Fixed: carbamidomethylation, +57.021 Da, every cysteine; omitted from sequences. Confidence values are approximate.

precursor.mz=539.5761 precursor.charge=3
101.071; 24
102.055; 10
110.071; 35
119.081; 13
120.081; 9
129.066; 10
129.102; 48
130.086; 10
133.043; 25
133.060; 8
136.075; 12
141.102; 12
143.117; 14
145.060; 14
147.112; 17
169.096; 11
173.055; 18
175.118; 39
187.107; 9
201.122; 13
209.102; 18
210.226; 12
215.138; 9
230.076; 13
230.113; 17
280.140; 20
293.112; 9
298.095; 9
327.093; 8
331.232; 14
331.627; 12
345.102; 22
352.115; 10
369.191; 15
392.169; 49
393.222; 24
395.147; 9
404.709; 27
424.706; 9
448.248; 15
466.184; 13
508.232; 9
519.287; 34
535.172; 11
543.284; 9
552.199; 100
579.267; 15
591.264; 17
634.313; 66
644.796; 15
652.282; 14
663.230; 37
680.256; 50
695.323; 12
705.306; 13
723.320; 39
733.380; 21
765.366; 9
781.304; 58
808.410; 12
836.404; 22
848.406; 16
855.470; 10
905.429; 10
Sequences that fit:
* APCHLSGITQCGCR, firm
PTMs: only the fixed ones
Chemical formula: C63H105N23O21S3
Share of listed intensity explained: 53%
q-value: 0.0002
Precursor neutral mass: 1615.706 Da
Peptide ends: one end was not made by the enzyme
Interpreted peaks: {"immonium Q": 101.071, "immonium H": 110.071, "immonium C(cam)": 133.043, "a2": 141.102, "internal SG": 145.060, "b2": 169.096, "y1": 175.118, "internal LS": 201.122, "internal IT": 215.138, "internal TQ": 230.113, "internal CH": 298.095, "y3": 392.169, "internal PCH": 395.147, "b4": 466.184, "internal PCHL": 508.232, "y4-17": 535.172, "y4": 552.199, "b5": 579.267, "y11^2+": 644.796, "internal PCHLSG": 652.282, "y5-17": 663.230, "y5": 680.256, "a7": 695.323, "b7-18": 705.306, "b7": 723.320, "y6": 781.304, "a8": 808.410, "b8": 836.404}

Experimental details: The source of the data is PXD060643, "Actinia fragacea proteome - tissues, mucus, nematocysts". The sample analysed here came from Actinia fragacea. Sample details: extract: SDT buffer protein extract, trypsin digest. Peptides were generated by digestion with trypsin. Which instrument? Q Exactive HF.